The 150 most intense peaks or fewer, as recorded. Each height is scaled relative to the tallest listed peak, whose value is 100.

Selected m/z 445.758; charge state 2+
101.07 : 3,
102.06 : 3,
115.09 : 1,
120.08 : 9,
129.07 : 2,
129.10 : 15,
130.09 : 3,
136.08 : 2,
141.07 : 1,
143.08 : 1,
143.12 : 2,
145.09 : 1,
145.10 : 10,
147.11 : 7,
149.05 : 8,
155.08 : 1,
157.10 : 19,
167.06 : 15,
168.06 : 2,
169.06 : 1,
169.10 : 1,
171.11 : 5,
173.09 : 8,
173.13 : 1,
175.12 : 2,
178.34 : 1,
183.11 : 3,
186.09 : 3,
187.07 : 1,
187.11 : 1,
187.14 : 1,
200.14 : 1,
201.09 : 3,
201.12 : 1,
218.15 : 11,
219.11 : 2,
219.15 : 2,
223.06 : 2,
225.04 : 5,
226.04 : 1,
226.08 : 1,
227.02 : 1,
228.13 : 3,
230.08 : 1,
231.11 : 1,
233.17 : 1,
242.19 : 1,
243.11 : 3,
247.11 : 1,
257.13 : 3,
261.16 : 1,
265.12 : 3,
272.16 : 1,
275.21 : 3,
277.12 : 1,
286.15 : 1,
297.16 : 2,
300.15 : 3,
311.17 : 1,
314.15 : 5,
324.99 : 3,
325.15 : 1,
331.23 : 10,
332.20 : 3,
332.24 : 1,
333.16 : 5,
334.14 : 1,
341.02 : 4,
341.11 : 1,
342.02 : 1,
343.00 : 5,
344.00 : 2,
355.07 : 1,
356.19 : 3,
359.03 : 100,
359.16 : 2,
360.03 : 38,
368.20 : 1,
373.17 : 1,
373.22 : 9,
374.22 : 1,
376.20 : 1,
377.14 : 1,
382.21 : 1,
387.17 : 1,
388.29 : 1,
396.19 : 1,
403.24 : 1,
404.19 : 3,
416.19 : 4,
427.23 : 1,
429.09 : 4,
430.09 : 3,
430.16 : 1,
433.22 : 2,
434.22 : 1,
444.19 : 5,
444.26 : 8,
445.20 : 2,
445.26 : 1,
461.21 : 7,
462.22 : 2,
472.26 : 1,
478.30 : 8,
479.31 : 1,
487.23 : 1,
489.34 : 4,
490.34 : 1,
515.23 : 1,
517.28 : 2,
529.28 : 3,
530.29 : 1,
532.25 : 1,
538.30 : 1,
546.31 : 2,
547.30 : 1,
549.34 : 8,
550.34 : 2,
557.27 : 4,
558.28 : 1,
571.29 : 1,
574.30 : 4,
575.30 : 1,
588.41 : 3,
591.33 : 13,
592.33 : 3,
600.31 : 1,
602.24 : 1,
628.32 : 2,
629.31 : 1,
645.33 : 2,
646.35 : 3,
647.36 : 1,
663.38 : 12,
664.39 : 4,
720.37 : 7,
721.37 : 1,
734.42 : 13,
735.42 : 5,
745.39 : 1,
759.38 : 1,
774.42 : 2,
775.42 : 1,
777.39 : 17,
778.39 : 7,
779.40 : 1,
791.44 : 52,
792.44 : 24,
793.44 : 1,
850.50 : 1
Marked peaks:
| m/z | ion |
|---|---|
| 791.44 | y8+ |
| 792.44 | y8+ iso1 |
| 157.10 | b2+ |
| 129.10 | a2+ |
| 734.42 | y7+ |
| 663.38 | y6+ |
| 218.15 | y2+ |
| 331.23 | y3+ |
| 120.08 | Imm-F |
| 478.30 | y4+ |
| 549.34 | y5+ |
| 147.11 | y1+ |
| 333.16 | int. NAF |
| 735.42 | y7+ iso1 |
| 314.15 | int. GANA |
| 664.39 | y6+ iso1 |
| 404.19 | int. ANAF |
| 130.09 | y1-NH3+ |
| 257.13 | int. ANA |
| 332.20 | y6++ |
| 646.35 | y6-NH3+ |
| 243.11 | int. GAN |
| 228.13 | b3+ |
| 550.34 | y5+ iso1 |
| 774.42 | y8-NH3+ |
| 219.15 | y2+ iso1 |
| 200.14 | a3+ |
| 479.31 | y4+ iso1 |
| 396.19 | b5-NH3+ |
| 201.12 | y2-NH3+ |
| 325.15 | b4-NH3+ |
| 403.24 | int. AFIA |
| 332.24 | y3+ iso1 |
| 793.44 | y8+ iso2 |
| 647.36 | y6-NH3+ iso1 |
Peptide candidates:
* VGANAFIAK - secure
Monoisotopic mass: 889.5022 Da
Intensity explained: 36%
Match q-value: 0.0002
Organism: Vibrio cholerae
Precursor neutral mass: 889.501 Da
Further peaks fit a co-eluting peptide: TAAENDFVTLKK [z=3] - b2+ 173.09, y2+ 275.21, y3+ 388.29, y4+ 489.34, y5+ 588.41, b6+ 602.24, y7+ 850.50

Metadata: Sampled organism(s): Vibrio cholerae O1 biovar El Tor str. N16961. Experimental condition: strain: N16961; material: membrane fraction; fraction: gel band 10. Peptides were produced with trypsin as the protease. Acquisition was done on Orbitrap Fusion Lumos.